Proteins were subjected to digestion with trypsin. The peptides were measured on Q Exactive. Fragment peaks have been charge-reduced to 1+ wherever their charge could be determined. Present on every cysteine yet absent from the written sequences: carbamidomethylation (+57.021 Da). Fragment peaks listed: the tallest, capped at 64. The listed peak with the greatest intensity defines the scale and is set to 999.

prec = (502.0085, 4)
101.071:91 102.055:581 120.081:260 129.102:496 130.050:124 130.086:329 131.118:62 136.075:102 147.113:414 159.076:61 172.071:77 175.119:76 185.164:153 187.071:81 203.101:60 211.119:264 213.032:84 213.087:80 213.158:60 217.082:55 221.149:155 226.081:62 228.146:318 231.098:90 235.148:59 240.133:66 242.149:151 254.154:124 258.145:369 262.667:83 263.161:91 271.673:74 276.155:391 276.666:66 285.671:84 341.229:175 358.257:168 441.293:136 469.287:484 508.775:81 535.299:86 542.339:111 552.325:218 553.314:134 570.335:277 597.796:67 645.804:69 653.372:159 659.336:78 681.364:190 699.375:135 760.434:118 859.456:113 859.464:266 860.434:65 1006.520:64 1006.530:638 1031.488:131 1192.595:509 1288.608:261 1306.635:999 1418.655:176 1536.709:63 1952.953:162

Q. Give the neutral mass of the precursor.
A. 2004.005 Da = 4 × (m/z − 1.00728).

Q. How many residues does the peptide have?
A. Residue count: 17.

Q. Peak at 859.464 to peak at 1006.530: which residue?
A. The difference is 147.066, which corresponds to phenylalanine (F), residue mass 147.068.

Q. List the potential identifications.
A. ARLQTENGEFGRQLEEK
Confidence: confident, 99%

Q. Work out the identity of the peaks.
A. y1 (147.113), y2 (276.155), y3++ (203.101), y7 (859.464), y8 (1006.530), y10 (1192.595), y11 (1306.635), b2 (228.146), b3 (341.229), b4 (469.287), b4++ (235.148), b5 (570.335), b5++ (285.671), b6 (699.375), y1-H2O (129.102), y1-NH3 (130.086), y2-H2O (258.145), y12-NH3 (1418.655), b2-NH3 (211.119), b5-H2O (552.325), b5-NH3 (553.314), b5-H2O++ (276.666), b6-H2O (681.364), a4 (441.293), a5 (542.339), int(GE-CO) (159.076), int(NG) (172.071), int(GE) (187.071), int(TE-H2O) (213.087), int(TE) (231.098), int(LQ) (242.149), imm Q (101.071), imm E (102.055), imm F (120.081)

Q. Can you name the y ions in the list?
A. y1, y2, y3, y7, y8, y10 and y11.

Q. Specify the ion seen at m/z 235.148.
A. Peak at m/z 235.148, assigned b4++: the first 4 residues (ARLQ), charge 2+.